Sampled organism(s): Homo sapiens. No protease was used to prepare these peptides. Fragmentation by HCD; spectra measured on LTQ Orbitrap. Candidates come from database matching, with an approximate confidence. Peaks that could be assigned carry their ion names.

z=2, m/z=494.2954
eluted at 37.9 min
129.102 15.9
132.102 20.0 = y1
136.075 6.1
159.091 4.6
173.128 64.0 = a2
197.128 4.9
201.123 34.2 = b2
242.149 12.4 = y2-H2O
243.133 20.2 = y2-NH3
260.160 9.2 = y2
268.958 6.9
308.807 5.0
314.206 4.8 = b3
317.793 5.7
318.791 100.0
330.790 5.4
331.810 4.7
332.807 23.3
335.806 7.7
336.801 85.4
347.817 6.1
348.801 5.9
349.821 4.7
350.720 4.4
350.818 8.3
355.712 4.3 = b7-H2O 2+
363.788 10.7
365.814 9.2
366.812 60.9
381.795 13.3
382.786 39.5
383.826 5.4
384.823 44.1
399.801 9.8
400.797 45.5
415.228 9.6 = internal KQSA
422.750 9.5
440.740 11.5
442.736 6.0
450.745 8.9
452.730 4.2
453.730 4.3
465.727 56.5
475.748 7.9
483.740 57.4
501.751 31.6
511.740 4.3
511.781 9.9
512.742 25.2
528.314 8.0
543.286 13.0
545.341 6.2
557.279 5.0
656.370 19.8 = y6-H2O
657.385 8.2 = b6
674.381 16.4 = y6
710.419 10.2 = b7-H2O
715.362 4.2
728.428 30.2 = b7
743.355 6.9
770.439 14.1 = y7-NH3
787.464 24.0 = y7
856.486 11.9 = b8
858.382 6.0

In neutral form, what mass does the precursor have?
986.576 Da, calculated as (m/z − 1.00728) × 2.

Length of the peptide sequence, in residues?
Residues: 9.

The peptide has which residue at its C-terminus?
L/I, leucine or isoleucine.

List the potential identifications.
SLIKQSAQL
Confidence: very high

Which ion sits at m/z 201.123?
It is b2 at m/z 201.123: the first 2 residues (SL), charge 1+.

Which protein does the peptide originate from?
Synapse-associated protein 1 (SYAP1, Q96A49), residues 207 to 215.

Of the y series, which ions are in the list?
y1, y2, y6 and y7.